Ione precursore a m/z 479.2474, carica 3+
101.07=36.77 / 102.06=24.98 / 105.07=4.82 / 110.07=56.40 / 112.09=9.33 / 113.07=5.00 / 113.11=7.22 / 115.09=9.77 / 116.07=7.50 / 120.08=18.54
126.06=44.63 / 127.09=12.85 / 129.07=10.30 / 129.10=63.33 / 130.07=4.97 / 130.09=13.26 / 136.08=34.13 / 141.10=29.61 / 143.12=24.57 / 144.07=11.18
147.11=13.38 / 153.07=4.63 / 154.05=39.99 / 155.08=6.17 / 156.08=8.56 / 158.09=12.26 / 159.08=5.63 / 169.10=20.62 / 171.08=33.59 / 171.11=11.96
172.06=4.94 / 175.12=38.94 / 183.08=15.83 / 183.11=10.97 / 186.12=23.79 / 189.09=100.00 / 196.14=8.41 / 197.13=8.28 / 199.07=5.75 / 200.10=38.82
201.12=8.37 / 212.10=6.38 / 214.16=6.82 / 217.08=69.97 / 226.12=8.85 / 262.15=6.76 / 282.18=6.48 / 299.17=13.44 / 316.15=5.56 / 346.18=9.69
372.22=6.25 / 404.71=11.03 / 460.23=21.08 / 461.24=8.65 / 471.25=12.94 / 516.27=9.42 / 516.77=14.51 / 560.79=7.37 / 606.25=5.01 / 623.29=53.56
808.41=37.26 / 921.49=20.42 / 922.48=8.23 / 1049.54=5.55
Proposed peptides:
1) SEVAQIK[+57.0215]YNGNR - very likely, 90%
Calculated monoisotopic mass: 1434.7215 Da
Mass error: -0.8 ppm
Share of listed intensity explained: 45%
Backbone bonds with an ion: 9 of 11
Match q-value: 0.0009
Stretches of unproven order: S1-E2, G10-N11
Peak labels: imm Q = 101.07; imm E = 102.06; imm R-17 = 112.09; imm Y = 136.08; y1-17 = 158.09; y1 = 175.12; a2 = 189.09; b2-18 = 199.07; b2 = 217.08; int VAQ = 299.17; b3 = 316.15; y3 = 346.18; y6(2+) = 404.71; y4 = 460.23; y8-17(2+) = 516.77; y9(2+) = 560.79; y5-17 = 606.25; y5 = 623.29; y6 = 808.41; y7 = 921.49; y8 = 1049.54

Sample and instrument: Enzyme: trypsin. The technique used to fragment the peptides was HCD.